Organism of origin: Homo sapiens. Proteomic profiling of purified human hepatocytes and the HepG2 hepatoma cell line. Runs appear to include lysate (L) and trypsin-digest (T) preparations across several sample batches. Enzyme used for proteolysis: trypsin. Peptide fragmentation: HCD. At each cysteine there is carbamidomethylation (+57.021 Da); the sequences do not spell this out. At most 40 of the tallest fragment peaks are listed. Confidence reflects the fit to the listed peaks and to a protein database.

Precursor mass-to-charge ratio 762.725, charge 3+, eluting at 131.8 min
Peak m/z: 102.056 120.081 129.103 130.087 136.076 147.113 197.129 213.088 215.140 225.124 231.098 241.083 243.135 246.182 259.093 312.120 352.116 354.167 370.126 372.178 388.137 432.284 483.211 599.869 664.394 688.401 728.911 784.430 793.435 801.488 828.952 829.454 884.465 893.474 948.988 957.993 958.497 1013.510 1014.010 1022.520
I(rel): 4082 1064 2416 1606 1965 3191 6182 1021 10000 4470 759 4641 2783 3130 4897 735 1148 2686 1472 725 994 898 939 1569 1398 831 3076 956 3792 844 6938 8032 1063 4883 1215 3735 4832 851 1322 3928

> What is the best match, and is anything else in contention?
* ELEEEAEEEQRILQQSVVK [secure]

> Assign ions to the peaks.
102.056 [a1] | 129.103 [y1-H2O] | 130.087 [y1-NH3] | 147.113 [y1] | 215.140 [a2] | 225.124 [b2-H2O] | 231.098 [int. EE-CO] | 241.083 [int. EE-H2O] | 243.135 [b2] | 246.182 [y2] | 259.093 [int. EE] | 354.167 [b3-H2O] | 370.126 [int. EEE-H2O] | 372.178 [b3] | 388.137 [int. EEE] | 432.284 [y4] | 483.211 [b4-H2O] | 599.869 [y10++] | 664.394 [y11++] | 688.401 [y6] | 728.911 [y12++] | 784.430 [y13-H2O++] | 793.435 [y13++] | 801.488 [y7] | 828.952 [y14++] | 829.454 [y14++ iso1] | 884.465 [y15-H2O++] | 893.474 [y15++] | 948.988 [y16-H2O++] | 957.993 [y16++] | 958.497 [y16++ iso1] | 1013.510 [y17-H2O++] | 1014.010 [y17-NH3++] | 1022.520 [y17++]

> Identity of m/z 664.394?
That's y11++ at m/z 664.394, in other words the last 11 residues (EQRILQQSVVK), charge 2+.